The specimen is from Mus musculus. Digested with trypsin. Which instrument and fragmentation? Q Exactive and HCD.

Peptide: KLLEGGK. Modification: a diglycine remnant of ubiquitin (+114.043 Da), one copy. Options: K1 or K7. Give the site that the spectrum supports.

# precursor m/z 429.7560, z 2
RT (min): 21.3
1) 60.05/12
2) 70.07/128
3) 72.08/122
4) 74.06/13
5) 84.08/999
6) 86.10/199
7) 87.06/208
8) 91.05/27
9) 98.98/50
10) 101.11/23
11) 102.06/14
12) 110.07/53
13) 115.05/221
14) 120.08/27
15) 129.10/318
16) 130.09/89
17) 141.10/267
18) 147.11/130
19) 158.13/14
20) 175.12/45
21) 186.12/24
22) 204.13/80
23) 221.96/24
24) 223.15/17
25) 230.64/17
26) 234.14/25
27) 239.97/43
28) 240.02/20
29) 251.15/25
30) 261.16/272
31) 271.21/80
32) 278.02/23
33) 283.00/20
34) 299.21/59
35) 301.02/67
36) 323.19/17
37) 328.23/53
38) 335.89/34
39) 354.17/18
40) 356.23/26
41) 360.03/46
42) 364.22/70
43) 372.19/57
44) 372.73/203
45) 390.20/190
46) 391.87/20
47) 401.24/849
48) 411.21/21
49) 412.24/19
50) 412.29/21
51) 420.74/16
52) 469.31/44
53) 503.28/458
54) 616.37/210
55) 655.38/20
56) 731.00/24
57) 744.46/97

The observation of y4 at 390.20, y5 at 503.28 and y6 at 616.37 is consistent with K1 and inconsistent with K7. It is on K1, making the peptide K(gg)LLEGGK.

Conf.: confident, 99%
Peak assignments: Imm-K-NH3 at 84.08, Imm-L/I at 86.10, Imm-K at 101.11, Imm-E at 102.06, y1-H2O at 129.10, y1-NH3 at 130.09, y1 at 147.11, y2-H2O at 186.12, y2 at 204.13, y3 at 261.16, a2 at 328.23, b2 at 356.23, y4-H2O at 372.19, y4 at 390.20, b3 at 469.31, y5 at 503.28, y6 at 616.37, b5 at 655.38